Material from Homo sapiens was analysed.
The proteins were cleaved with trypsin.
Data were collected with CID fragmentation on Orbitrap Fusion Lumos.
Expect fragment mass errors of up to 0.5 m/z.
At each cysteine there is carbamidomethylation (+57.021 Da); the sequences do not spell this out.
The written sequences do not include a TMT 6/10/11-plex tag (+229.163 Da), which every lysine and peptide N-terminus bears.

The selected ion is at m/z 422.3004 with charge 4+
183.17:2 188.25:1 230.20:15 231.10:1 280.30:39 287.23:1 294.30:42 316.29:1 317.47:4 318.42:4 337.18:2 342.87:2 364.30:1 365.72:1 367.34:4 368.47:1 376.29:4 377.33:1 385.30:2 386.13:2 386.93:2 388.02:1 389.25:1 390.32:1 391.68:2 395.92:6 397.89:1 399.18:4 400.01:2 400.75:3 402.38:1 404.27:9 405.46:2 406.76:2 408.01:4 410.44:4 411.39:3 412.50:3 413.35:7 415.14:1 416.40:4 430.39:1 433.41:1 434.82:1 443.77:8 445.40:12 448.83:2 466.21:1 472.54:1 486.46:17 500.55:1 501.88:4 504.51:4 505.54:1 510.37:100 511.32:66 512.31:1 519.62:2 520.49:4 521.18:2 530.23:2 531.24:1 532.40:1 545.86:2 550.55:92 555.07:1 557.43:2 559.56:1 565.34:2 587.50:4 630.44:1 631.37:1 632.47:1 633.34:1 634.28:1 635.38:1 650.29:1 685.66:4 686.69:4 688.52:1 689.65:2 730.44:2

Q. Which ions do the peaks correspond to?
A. b1(2+) 294.30, y1 376.29, y1 isotope 377.33, y4(2+) 445.40, y5(2+) 501.88, y6(2+) 550.55, b1 587.50

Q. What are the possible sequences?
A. KPLVGKK [very strong]

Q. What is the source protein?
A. Large ribosomal subunit protein uL4 (RPL4, P36578), residues 394 to 400.

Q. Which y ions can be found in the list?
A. y1, y4, y5 and y6.

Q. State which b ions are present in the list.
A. b1.

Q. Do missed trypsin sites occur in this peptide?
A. Yes, 1: after K6.